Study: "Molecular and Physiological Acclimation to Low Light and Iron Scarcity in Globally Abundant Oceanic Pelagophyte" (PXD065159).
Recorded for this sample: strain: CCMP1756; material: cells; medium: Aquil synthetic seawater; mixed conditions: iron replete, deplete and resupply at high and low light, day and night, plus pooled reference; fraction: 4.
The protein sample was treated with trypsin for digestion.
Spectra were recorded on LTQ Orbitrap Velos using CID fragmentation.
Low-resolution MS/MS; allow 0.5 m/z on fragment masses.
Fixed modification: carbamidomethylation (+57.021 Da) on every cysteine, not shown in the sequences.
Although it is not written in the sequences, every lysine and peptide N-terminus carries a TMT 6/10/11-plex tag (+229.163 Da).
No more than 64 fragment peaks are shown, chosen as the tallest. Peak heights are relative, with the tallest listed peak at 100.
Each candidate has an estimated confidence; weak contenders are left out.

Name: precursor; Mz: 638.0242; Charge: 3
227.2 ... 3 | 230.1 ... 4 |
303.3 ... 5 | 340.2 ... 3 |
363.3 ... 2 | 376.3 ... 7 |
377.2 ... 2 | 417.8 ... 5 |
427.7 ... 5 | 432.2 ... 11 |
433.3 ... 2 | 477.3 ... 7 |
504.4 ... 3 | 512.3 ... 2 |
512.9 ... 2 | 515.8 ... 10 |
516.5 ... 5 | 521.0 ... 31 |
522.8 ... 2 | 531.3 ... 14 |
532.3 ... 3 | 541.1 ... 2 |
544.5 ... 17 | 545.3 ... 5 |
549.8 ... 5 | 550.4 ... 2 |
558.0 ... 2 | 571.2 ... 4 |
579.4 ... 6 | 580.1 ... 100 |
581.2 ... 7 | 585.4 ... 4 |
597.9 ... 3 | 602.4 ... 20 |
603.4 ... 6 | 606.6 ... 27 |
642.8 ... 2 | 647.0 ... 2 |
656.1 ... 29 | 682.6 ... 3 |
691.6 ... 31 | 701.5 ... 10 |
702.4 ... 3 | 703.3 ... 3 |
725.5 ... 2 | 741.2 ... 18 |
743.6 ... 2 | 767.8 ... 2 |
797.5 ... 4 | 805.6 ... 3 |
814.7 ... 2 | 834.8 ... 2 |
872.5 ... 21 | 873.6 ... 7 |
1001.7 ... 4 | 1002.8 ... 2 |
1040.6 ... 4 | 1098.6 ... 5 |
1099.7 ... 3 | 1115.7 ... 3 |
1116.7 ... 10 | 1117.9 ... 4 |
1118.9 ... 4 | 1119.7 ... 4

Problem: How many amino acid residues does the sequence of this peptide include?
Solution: Peptide length = 15 residues.

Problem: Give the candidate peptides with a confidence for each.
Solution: IDLATEPELVAVEQR
Confidence: 99%

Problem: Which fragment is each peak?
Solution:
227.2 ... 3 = ? | 230.1 ... 4 = ? |
303.3 ... 5 = y2 | 340.2 ... 3 = ? |
363.3 ... 2 = ? | 376.3 ... 7 = ? |
377.2 ... 2 = ? | 417.8 ... 5 = ? |
427.7 ... 5 = ? | 432.2 ... 11 = y3 |
433.3 ... 2 = y3 isotope | 477.3 ... 7 = ? |
504.4 ... 3 = ? | 512.3 ... 2 = ? |
512.9 ... 2 = ? | 515.8 ... 10 = ? |
516.5 ... 5 = ? | 521.0 ... 31 = y9++ |
522.8 ... 2 = ? | 531.3 ... 14 = y4 |
532.3 ... 3 = y4 isotope | 541.1 ... 2 = ? |
544.5 ... 17 = ? | 545.3 ... 5 = ? |
549.8 ... 5 = b8++ | 550.4 ... 2 = ? |
558.0 ... 2 = ? | 571.2 ... 4 = ? |
579.4 ... 6 = ? | 580.1 ... 100 = ? |
581.2 ... 7 = ? | 585.4 ... 4 = ? |
597.9 ... 3 = ? | 602.4 ... 20 = y5 |
603.4 ... 6 = y5 isotope | 606.6 ... 27 = b9++ |
642.8 ... 2 = ? | 647.0 ... 2 = ? |
656.1 ... 29 = b10++ | 682.6 ... 3 = ? |
691.6 ... 31 = b11++ | 701.5 ... 10 = y6 |
702.4 ... 3 = y6 isotope | 703.3 ... 3 = ? |
725.5 ... 2 = b5-H2O | 741.2 ... 18 = b12++ |
743.6 ... 2 = b5 | 767.8 ... 2 = ? |
797.5 ... 4 = ? | 805.6 ... 3 = b13++ |
814.7 ... 2 = ? | 834.8 ... 2 = ? |
872.5 ... 21 = b6 | 873.6 ... 7 = b6 isotope |
1001.7 ... 4 = ? | 1002.8 ... 2 = ? |
1040.6 ... 4 = y9 | 1098.6 ... 5 = b8 |
1099.7 ... 3 = b8 isotope | 1115.7 ... 3 = ? |
1116.7 ... 10 = ? | 1117.9 ... 4 = ? |
1118.9 ... 4 = ? | 1119.7 ... 4 = ?

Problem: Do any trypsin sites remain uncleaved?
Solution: It has none.

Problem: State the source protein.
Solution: CobW C-terminal domain-containing protein (PECAL_6P10710, A0A8J2T061), residues 177 to 191.